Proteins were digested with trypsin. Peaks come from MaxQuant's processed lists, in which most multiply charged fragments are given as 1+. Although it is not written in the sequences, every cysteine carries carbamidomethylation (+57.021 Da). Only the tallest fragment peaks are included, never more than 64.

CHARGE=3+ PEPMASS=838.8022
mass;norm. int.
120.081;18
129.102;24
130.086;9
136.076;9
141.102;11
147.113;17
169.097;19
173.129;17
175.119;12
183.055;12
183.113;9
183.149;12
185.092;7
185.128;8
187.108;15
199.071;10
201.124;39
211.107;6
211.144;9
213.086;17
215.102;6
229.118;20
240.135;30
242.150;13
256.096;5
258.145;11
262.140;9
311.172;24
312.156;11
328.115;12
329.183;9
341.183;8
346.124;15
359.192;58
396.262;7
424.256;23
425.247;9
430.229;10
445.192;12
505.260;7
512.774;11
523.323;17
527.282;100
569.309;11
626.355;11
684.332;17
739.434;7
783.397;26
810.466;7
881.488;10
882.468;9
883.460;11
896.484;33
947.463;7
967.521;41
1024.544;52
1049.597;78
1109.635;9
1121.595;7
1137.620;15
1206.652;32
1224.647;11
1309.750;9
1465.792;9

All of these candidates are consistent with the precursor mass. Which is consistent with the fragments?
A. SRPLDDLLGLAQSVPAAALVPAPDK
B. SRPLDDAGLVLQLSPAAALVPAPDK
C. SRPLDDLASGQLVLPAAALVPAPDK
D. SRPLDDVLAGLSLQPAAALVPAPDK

Answer D: SRPLDDVLAGLSLQPAAALVPAPDK.

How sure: 99%
Peak identities: 147.113 y1, 262.140 y2, 359.192 y3, 430.229 y4, 527.282 y5, 626.355 y6, 739.434 y7, 810.466 y8, 1049.597 y11, 569.309 b5, 684.332 b6, 783.397 b7, 896.484 b8, 967.521 b9, 1024.544 b10, 512.774 b10^2, 1137.620 b11, 1224.647 b12, 1465.792 b14, 129.102 y1-H2O, 130.086 y1-NH3, 341.183 y3-H2O, 1206.652 b12-H2O, 1109.635 a11, 141.102 internal PA-CO, 169.097 internal PA, 173.129 internal LS-CO, 183.113 internal LS-H2O, 183.149 internal PL-CO, 185.092 internal PD-CO, 185.128 internal LA, 187.108 internal DV-CO, 201.124 internal LS, 211.144 internal PL, 213.086 internal PD, 215.102 internal DV, 229.118 internal LD, 240.135 internal PAA, 242.150 internal LQ, 258.145 internal GLS, 311.172 internal PAAA, 329.183 internal SLQ, 424.256 internal PAAAL, 523.323 internal PAAALV